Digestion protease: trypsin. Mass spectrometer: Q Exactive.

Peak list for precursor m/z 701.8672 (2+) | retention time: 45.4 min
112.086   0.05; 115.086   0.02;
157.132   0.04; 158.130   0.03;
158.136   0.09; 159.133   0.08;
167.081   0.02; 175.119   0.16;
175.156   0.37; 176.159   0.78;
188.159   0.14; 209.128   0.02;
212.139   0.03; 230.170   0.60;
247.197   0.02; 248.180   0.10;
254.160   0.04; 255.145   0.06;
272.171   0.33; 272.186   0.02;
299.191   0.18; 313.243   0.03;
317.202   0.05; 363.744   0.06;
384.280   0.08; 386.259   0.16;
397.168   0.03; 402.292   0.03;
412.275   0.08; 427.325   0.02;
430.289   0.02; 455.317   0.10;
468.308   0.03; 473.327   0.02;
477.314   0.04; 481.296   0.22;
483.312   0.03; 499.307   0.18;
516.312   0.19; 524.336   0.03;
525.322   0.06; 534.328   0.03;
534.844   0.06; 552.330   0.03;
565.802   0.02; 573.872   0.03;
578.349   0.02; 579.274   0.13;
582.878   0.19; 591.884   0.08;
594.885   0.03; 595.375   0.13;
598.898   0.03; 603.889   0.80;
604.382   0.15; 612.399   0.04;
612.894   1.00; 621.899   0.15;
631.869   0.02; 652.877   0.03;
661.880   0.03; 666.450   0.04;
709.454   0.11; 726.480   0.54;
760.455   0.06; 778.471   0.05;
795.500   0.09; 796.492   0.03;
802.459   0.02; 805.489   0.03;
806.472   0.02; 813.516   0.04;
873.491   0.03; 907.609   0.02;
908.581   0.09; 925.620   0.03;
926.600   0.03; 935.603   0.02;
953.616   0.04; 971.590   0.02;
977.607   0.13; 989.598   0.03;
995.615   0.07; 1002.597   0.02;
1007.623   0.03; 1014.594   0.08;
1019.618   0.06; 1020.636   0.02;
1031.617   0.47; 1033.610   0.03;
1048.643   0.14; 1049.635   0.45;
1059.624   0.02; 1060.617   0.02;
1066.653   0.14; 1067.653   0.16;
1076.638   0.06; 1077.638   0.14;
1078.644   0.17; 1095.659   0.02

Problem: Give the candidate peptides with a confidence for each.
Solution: [+229.1629]-S[+79.9663]LS[+79.9663]PK[+229.1629]PR
Assignment confidence: 0.99

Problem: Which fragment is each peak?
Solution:
230.17  tag ion
726.48  y(4)
272.17  y(2)
175.12  y(1)
579.27  b(3)-H3PO4
709.45  y(4)-NH3
795.50  y(5)-H3PO4
908.58  y(6)-H3PO4
412.28  b(2)-H3PO4
255.15  y(2)-NH3
363.74  y(4)++
112.09  imm. R-NH3
254.16  y(2)-H2O
612.40  y(3)-NH3
397.17  b(1)
652.88  precursor-H3PO4++

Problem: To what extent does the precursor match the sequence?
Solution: Using the theoretical m/z of 701.8667, one obtains an error of +0.7 ppm.

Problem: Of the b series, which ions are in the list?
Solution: b1.